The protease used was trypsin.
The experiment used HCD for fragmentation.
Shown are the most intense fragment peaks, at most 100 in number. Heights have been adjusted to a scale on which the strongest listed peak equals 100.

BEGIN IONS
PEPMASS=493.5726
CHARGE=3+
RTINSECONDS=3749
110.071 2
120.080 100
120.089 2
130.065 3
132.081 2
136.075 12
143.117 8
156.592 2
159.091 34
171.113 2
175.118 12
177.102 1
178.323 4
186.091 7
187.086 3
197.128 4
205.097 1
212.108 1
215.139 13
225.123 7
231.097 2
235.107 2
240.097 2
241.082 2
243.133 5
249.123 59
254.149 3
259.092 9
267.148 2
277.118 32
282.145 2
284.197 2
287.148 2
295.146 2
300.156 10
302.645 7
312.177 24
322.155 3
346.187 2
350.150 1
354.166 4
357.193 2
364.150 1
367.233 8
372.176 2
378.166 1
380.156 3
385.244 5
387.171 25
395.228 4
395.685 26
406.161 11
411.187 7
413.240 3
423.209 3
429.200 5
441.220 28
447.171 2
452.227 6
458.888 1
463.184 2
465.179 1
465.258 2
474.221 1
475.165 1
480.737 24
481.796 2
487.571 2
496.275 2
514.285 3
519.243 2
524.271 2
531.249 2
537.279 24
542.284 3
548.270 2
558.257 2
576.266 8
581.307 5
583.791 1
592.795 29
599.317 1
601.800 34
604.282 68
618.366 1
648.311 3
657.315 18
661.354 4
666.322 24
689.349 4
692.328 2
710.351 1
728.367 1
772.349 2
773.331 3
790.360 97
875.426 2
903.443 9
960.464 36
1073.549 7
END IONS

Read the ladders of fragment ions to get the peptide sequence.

The precursor at m/z 493.5726 with charge 3+ has a neutral mass of 1477.696 Da.

y series, reading in from the C-terminus, initial value water plus a proton (19.018):
y1 175.118: +156.100 = R
y2 312.177: +137.059 = H
y3 441.220: +129.043 = E
y4 604.282: +163.062 = Y
y5 790.360: +186.078 = W
y6 903.443: +113.083 = L/I
y7 960.464: +57.021 = G
y8 1073.549: +113.085 = L/I
Gap between the last y ion and the whole peptide (MH+): 405.15 = a stretch of undetermined residues

From a start of one proton (1.007), the b ions read from the N-terminal end:
b2 277.118: +276.111 = a gap that may be E + F (this step gives no order)
b3 406.161: +129.043 = E
b4 519.243: +113.082 = L/I
b5 576.266: +57.023 = G
b6 689.349: +113.083 = L/I
b7 875.426: +186.077 = W

These steps get as far as [gap 276.111]ELGLWYEHR, leaving the gaps open. L = Leu or Ile.

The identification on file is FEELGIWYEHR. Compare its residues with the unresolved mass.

FE weighs 276.111, for the gap of 276.111.
Its calculated mass is 1477.699 Da, and the precursor gives 1477.696.

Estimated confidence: 0.99
Explained peaks:
  120.080 Imm-F
  790.360 y5
  604.282 y4
  249.123 a2
  960.464 y7
  159.091 Imm-W
  601.800 y9++
  277.118 b2
  592.795 y9-H2O++
  441.220 y3
  395.685 y5++
  387.171 y5-NH3++
  666.322 y10++
  480.737 y7++
  312.177 y2
  537.279 y8++
  657.315 y10-H2O++
  215.139 internal EL-CO
  136.075 Imm-Y
  175.118 y1
  406.161 b3
  300.156 internal ELG
  259.092 internal EE
  903.443 y6
  576.266 b5
  143.117 internal LG-CO
  302.645 y4++
  1073.549 y8
  225.123 internal EL-H2O
  452.227 y6++
  243.133 internal EL
  429.200 internal EELG
  354.166 internal EEL-H2O
  689.349 b6
  661.354 a6
  413.240 internal ELGI
  773.331 y5-NH3
  322.155 internal WY-CO
  423.209 y3-H2O
  548.270 a5
  282.145 internal ELG-H2O
  241.082 internal EE-H2O
  231.097 internal EE-CO
  372.176 internal EEL
  110.071 Imm-H
  487.571 p-H2O+++
  156.592 y2++
  357.193 internal GIW
  519.243 b4
  875.426 b7
  772.349 y5-H2O
  558.257 b5-H2O
  171.113 internal LG
  284.197 internal LGI
  378.166 a3
  350.150 internal WY
  212.108 y3-H2O++